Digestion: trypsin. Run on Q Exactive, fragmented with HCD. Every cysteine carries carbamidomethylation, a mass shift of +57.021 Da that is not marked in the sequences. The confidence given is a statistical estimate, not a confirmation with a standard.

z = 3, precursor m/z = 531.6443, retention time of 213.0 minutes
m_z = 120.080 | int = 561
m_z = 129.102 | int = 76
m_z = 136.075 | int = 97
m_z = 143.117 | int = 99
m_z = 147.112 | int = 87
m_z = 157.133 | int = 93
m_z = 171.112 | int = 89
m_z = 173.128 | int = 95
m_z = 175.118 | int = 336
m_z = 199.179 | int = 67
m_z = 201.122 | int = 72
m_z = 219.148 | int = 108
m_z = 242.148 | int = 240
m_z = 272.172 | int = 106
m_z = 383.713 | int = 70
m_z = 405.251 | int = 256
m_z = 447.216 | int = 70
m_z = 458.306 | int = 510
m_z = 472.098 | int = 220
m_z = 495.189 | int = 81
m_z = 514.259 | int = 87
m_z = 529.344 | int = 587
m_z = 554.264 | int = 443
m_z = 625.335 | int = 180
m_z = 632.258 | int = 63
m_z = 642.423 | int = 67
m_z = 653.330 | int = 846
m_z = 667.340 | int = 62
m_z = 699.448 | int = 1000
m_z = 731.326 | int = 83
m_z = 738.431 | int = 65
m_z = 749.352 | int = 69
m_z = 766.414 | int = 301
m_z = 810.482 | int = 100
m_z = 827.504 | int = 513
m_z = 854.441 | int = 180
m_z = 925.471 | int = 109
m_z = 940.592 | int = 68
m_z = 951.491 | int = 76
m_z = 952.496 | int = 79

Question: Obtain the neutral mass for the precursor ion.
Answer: It comes to 1591.911 Da, via (m/z − 1.00728) × 3.

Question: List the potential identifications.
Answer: GRDPGAVLQGLAGILR
Confidence: 99%

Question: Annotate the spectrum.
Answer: y1 at 175.118 | y4 at 458.306 | y5 at 529.344 | y6 at 642.423 | y7 at 699.448 | y8 at 827.504 | y9 at 940.592 | b6 at 554.264 | b7 at 653.330 | b8 at 766.414 | b8++ at 383.713 | b10 at 951.491 | y8-NH3 at 810.482 | a7 at 625.335 | AV-CO internal at 143.117 | AV internal at 171.112 | LQ internal at 242.148 | b10 iso1 at 952.496

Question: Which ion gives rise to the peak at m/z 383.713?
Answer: What appears at m/z 383.713 is b8++, namely the first 8 residues (GRDPGAVL), charge 2+.

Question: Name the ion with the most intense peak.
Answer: The ion y7 accounts for m/z 699.448: the last 7 residues (GLAGILR), charge 1+.